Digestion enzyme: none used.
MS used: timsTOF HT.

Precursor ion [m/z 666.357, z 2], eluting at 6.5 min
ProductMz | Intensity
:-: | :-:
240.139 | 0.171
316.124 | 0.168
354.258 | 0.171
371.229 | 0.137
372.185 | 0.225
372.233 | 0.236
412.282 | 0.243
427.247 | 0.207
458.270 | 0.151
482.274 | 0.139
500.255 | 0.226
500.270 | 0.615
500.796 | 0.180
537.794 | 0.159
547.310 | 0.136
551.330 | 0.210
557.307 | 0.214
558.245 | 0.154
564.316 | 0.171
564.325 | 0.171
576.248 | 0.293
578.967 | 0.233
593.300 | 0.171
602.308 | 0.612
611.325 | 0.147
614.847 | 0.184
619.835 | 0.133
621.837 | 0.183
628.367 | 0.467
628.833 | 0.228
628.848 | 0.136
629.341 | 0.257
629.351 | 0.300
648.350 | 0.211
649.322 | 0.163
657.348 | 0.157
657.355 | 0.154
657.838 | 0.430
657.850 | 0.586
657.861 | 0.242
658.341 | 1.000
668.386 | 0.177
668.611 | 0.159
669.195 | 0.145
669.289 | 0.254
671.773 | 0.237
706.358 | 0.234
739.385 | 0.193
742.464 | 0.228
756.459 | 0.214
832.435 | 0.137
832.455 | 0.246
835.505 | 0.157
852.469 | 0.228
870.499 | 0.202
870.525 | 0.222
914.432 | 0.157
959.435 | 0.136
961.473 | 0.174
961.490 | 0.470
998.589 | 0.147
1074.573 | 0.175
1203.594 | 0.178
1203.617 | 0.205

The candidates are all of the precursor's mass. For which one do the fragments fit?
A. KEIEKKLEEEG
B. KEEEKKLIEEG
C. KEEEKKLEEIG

KEIEKKLEEEG, choice A. Matches (b and y ions) = 14 for A, 7 for B and 5 for C.

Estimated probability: 0.99
What each peak is: 576.248 is y5; 832.435 is y7; 961.490 is y8; 1074.573 is y9; 537.794 is y9^2; 1203.617 is y10; 602.308 is y10^2; 371.229 is b3; 500.270 is b4; 628.367 is b5; 756.459 is b6; 998.589 is b8; 564.316 is b9^2; 628.833 is b10^2; 558.245 is y5-H2O; 593.300 is y10-H2O^2; 240.139 is b2-H2O; 619.835 is b10-H2O^2; 657.348 is p-H2O^2; 657.838 is p-NH3^2; 629.341 is b10^2 13C